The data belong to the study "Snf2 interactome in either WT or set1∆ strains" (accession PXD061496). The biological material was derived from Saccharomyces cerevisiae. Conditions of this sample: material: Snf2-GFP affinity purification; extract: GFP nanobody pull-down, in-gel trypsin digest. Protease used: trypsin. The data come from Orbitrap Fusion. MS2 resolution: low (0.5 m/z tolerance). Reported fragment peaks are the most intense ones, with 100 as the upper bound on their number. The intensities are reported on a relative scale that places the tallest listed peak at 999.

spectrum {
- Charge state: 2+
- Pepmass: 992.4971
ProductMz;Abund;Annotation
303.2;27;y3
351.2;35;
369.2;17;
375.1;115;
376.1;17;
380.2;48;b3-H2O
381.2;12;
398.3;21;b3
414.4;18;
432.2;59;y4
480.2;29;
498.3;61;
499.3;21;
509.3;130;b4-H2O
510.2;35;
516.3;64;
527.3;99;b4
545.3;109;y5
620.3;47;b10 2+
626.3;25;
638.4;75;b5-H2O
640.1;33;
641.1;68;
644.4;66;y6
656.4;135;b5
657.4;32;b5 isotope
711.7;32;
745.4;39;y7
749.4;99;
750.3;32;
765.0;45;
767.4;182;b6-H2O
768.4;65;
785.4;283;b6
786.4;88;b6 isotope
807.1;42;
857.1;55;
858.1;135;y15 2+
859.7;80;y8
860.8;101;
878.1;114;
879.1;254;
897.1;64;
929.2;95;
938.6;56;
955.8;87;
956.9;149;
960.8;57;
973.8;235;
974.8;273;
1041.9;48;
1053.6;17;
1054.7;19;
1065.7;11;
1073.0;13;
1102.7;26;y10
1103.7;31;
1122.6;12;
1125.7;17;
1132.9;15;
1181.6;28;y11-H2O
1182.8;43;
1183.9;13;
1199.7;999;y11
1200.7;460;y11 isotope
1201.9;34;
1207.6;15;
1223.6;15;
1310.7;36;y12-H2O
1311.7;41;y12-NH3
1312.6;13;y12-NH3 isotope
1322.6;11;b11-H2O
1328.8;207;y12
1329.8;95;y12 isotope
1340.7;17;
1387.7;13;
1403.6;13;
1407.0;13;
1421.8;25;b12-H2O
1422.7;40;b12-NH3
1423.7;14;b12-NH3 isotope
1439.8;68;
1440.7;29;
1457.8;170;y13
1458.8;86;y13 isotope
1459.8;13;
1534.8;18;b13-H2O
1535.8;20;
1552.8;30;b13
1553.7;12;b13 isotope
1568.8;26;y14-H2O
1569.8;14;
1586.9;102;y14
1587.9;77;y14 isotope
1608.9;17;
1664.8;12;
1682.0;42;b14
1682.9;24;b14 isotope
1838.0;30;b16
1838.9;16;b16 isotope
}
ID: (fo)-IQKEEEPENNTVIEGVK
Confidence in the match: 0.75
Alternative assignments: IQK(fo)EEEPENNTVIEGVK (0.10)
The fragments leave the site open.
Protein match: SWI/SNF complex subunit SWI3 (SWI3, P32591)